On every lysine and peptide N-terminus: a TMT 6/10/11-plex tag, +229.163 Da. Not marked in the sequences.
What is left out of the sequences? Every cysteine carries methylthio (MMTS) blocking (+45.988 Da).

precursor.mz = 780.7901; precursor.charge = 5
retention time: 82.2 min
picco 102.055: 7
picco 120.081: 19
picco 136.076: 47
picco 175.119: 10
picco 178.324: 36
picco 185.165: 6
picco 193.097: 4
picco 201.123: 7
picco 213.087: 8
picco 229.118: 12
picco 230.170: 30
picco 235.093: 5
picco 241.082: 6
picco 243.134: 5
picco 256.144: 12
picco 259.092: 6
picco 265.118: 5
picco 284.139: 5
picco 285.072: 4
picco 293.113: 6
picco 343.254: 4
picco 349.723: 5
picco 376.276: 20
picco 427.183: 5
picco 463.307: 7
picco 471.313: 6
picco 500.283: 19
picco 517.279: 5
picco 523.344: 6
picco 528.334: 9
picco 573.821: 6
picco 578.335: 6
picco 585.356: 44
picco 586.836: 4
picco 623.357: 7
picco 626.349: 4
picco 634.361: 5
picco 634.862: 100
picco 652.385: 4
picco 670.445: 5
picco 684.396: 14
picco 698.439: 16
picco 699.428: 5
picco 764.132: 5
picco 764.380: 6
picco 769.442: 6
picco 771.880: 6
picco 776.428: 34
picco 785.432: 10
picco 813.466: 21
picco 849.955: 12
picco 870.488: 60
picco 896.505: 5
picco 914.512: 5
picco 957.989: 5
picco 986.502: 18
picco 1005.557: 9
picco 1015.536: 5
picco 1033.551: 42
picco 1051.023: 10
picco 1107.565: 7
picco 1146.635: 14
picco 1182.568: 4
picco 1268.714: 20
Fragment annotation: y1 at 175.119, y4 at 500.283, y9 at 1268.714, y9^2+ at 634.862, y10^2+ at 684.396, y11^2+ at 785.432, y12^2+ at 849.955, y14^2+ at 957.989, y15^2+ at 986.502, y16^2+ at 1051.023, y17^2+ at 1107.565, b1 at 343.254, b3 at 471.313, b4 at 528.334, b5 at 585.356, b6 at 698.439, b7 at 813.466, b8 at 870.488, b9 at 1033.551, b10 at 1146.635, y9-NH3^2+ at 626.349, y11-H2O^2+ at 776.428, b9-H2O at 1015.536, a6 at 670.445, a9 at 1005.557, internal ID-CO at 201.123, internal ID at 229.118, internal EE-H2O at 241.082, internal LE at 243.134, internal EE at 259.092, internal EY-CO at 265.118, internal EY at 293.113, internal PANKE at 769.442, immonium E at 102.055, immonium Y at 136.076, cleaved tag at 230.170
Likeliest peptide: IGAGGIDGYLVEYCLEGSEEW(+15.99)VPANKEPVER [probable, 90%]
Mods: oxidation on W21; Elemental formula: C167[13C]8H269N39[15N]2O55S2; Calculated monoisotopic mass: 3898.9163 Da; Precursor error: -0.6 ppm; Matched intensity: 75%; Cleavages seen: 19 of 30; Protein's organism: Mus musculus; Order not fixed by the main ion series: G2-A3, V11-C14, S18-E19, P23-E27, P28-E30

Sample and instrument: This sample is of Mus musculus origin. Sample details: strain: C57BL/6J; material: quadriceps muscle; extract: TiO2 phosphopeptide enrichment (acetyl-lysine flow-through); sex: male; mixed groups: young, aged, aged + Corylin, pooled reference. Peptides were produced with trypsin as the protease. The data come from Orbitrap Fusion Lumos.